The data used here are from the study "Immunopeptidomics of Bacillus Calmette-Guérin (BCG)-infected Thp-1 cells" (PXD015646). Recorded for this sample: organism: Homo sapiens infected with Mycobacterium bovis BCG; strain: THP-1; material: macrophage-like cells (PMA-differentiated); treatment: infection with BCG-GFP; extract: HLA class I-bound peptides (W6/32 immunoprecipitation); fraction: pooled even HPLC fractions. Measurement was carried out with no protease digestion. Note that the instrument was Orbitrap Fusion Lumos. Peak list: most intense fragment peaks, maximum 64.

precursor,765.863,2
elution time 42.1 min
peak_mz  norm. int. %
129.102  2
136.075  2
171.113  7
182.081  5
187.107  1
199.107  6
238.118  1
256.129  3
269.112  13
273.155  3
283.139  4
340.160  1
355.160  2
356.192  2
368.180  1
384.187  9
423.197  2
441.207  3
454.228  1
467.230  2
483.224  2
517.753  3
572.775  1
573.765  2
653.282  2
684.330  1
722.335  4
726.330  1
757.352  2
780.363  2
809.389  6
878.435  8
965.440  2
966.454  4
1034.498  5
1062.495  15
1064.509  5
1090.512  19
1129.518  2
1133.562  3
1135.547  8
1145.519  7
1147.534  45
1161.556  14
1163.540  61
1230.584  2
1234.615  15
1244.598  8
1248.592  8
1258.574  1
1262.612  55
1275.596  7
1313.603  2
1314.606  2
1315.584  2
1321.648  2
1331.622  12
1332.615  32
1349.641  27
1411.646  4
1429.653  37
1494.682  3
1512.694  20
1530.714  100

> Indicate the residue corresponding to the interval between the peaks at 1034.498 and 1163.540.
Gap: 129.042 | Match: glutamate (E) | Residue mass: 129.043

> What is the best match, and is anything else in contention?
TPGQGPDRPQEVSY
P(correct): 99%

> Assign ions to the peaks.
136.075: imm. Y, 171.113: a2, 182.081: y1, 187.107: int(VS), 199.107: b2, 238.118: b3-H2O, 256.129: b3, 269.112: y2, 283.139: int(PGQ), 340.160: int(PGQG), 355.160: int(PQE), 356.192: a4, 368.180: y3, 384.187: b4, 423.197: b5-H2O, 441.207: b5, 454.228: int(PQEV), 517.753: b10++, 573.765: b11-NH3++, 653.282: b7, 722.335: y6, 757.352: p-NH3++, 809.389: b8, 878.435: y7, 1034.498: b10, 1090.512: y9, 1129.518: y10-H2O, 1135.547: a11, 1147.534: y10, 1163.540: b11, 1234.615: a12, 1244.598: b12-H2O, 1258.574: y11-NH3, 1262.612: b12, 1275.596: y11, 1314.606: y12-H2O, 1315.584: y12-NH3, 1321.648: a13, 1331.622: b13-H2O, 1332.615: y12, 1349.641: b13, 1411.646: y13-H2O, 1530.714: p

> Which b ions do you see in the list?
b2, b3, b4, b5, b7, b8, b10, b11, b12 and b13.

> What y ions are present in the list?
y1, y2, y3, y6, y7, y9, y10, y11 and y12.